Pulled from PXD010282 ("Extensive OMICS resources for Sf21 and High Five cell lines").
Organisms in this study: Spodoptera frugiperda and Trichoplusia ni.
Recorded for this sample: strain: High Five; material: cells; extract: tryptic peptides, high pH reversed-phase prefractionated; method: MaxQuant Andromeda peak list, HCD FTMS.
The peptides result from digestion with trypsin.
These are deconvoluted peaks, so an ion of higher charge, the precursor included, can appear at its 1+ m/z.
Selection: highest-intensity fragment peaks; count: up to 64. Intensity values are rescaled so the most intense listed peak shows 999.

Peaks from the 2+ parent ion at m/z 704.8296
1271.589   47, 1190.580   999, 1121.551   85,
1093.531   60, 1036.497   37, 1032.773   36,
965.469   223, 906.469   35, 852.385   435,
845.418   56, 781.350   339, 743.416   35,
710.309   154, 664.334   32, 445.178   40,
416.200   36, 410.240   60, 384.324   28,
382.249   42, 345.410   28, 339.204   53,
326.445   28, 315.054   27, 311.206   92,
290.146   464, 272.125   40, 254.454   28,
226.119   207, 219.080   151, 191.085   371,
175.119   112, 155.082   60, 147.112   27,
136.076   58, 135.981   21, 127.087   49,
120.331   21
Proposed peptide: M(ox)APGALAAGTFN(deam)DR, probability 0.99
Calculated mass: 1407.6453 Da
Intensity explained: 81%
Bonds covered: 9 of 13
Protein: Sterol carrier protein 2 (LOC113497353, A0A7E5VWG5)
Protein positions: 112-125
Taxon: Trichoplusia ni
Precursor neutral mass: 1407.645 Da
Residues the ladder does not order: M1-A2, G9-N12
Ions assigned: 1190.580 is y12, 290.146 is y2, 852.385 is y8, 191.085 is a2, 781.350 is y7, 965.469 is y9, 226.119 is internal APG, 710.309 is y6, 219.080 is b2, 175.119 is y1, 155.082 is b2-CH4SO, 410.240 is internal PGALA, 1093.531 is y11, 339.204 is internal PGAL, 1036.497 is y10